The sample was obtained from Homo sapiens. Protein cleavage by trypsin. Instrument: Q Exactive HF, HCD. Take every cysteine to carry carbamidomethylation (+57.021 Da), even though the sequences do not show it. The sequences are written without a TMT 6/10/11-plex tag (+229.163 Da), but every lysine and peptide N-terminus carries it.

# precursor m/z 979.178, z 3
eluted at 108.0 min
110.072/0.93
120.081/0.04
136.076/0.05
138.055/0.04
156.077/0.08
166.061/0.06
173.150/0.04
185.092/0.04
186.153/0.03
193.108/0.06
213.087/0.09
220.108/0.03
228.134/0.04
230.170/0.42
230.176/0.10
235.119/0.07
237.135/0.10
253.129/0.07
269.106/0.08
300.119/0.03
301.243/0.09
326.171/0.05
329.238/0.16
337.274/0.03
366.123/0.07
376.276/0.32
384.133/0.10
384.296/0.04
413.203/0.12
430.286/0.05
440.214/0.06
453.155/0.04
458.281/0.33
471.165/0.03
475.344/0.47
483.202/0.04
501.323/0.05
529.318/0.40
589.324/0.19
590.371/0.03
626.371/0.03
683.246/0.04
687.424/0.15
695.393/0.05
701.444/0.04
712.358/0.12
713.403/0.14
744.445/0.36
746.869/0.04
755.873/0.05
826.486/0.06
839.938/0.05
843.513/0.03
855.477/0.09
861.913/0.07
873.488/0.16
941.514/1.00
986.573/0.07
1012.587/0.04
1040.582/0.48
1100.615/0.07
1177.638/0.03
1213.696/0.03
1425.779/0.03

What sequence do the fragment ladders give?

The uncharged mass of the precursor at m/z 979.178 (3+) is 2934.512 Da.

The y series goes from the C-terminus, and its starting value is water plus a proton (19.018):
y1 376.276: +357.258 = K(+229.16)
y2 475.344: +99.068 = V
y3 590.371: +115.027 = D
y4 687.424: +97.053 = P
y5 744.445: +57.021 = G
y6 873.488: +129.043 = E
y7 986.573: +113.085 = L/I
y8 1100.615: +114.042 = N
y9 1213.696: +113.081 = L/I
y11 1425.779: +212.083 = a gap that fits D + P (order open)
The last y ion falls 1509.74 short of MH+, which corresponds to an unassigned stretch

b series, reading in from the N-terminus, initial value a proton (1.007):
b1 329.238: +328.231 = V with the terminal +229.16
b2 458.281: +129.043 = E
b3 529.318: +71.037 = A
b4 626.371: +97.053 = P
b5 713.403: +87.032 = S
b6 826.486: +113.083 = L/I
b7 941.514: +115.028 = D
b8 1040.582: +99.068 = V
b9 1177.638: +137.056 = H

Joining the ladders at b 1177.638 and y 1425.779: 333.11 = a gap that fits M(+15.99) + W (order open)

Result: VEAPSLDVH{333.11}{212.083}LNLEGPDVK, incomplete where a mass is shown. Leu and Ile weigh the same, so both are written L.

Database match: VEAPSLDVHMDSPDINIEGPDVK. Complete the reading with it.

333.11: MDS, 333.099 by calculation
212.083: PD, 212.080 by calculation
The whole peptide comes to 2934.505 Da, against 2934.512 measured.

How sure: very strong
Ions assigned:
110.07	imm H
185.09	int PS
213.09	int PD
228.13	int IN
230.17	cleaved tag
237.14	int VH
269.11	int HM
300.12	int DSP
301.24	a(1)
326.17	int PDI
329.24	b(1)
376.28	y(1)
384.13	int HMD
413.20	int PSLD
430.29	a(2)
440.21	int PDIN
458.28	b(2)
471.17	int HMDS
475.34	y(2)
483.20	int DVHM
501.32	a(3)
529.32	b(3)
589.32	b(9)++
590.37	y(3)
626.37	b(4)
687.42	y(4)
695.39	b(5)-H2O
712.36	b(11)++
713.40	b(5)
744.45	y(5)
746.87	b(12)-H2O++
755.87	b(12)++
826.49	b(6)
855.48	y(6)-H2O
861.91	b(14)++
873.49	y(6)
941.51	b(7)
986.57	y(7)
1012.59	a(8)
1040.58	b(8)
1100.62	y(8)
1177.64	b(9)
1213.70	y(9)
1425.78	y(11)